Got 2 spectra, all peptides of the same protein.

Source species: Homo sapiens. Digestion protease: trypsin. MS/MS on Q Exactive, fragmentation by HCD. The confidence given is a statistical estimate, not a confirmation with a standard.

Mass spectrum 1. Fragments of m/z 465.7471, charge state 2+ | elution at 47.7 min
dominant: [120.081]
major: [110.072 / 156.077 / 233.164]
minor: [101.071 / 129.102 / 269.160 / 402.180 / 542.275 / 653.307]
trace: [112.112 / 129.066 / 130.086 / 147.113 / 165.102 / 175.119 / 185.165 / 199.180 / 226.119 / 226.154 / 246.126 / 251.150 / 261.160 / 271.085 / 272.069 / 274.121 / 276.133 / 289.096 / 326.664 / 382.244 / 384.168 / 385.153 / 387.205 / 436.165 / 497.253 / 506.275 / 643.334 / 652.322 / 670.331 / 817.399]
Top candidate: LFQC[Carbamidomethyl]LLH
P(correct): 99%
Assigned peaks:
- y1, 156.077
- y2, 269.160
- y3, 382.244
- y4, 542.275
- y5, 670.331
- y6, 817.399
- b2, 261.160
- y2-H2O, 251.150
- y5-NH3, 653.307
- a2, 233.164
- int. C[Carbamidomethyl]L-CO, 246.126
- int. C[Carbamidomethyl]L, 274.121
- int. FQ, 276.133
- int. QC[Carbamidomethyl], 289.096
- int. C[Carbamidomethyl]LL, 387.205
- int. QC[Carbamidomethyl]L, 402.180
- int. FQC[Carbamidomethyl], 436.165
- imm(Q), 101.071
- imm(H), 110.072
- imm(F), 120.081

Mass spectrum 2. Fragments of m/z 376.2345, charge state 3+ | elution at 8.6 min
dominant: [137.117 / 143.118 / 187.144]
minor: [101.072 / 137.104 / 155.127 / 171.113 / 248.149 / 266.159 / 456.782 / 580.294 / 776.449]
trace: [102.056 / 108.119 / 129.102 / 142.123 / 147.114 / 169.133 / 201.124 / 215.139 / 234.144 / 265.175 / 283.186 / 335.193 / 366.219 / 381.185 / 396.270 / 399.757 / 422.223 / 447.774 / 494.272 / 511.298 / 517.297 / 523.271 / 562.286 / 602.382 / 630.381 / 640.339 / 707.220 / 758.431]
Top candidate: TLK[Label:13C(6)15N(2)]K[Label:13C(6)15N(2)]EDIQK[Label:13C(6)15N(2)]
P(correct): 99%
Assigned peaks:
- y1, 155.127
- y2, 283.186
- y3, 396.270
- y4, 511.298
- y5, 640.339
- y6, 776.449
- y7++, 456.782
- b2, 215.139
- b6++, 366.219
- y1-H2O, 137.117
- y2-H2O, 265.175
- y2-NH3, 266.159
- y4-NH3, 494.272
- y6-H2O, 758.431
- y7-H2O++, 447.774
- a2, 187.144
- int. K[Label:13C(6)15N(2)]ED, 381.185
- int. K[Label:13C(6)15N(2)]K[Label:13C(6)15N(2)]ED, 517.297
- imm(Q), 101.072
- imm(E), 102.056

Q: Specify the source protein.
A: X-ray repair cross-complementing protein 5 (XRCC5, P13010).

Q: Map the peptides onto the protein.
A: TLKKEDIQK (283-291), LFQCLLH (490-496).

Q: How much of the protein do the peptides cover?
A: 2% (16 of 732 residues).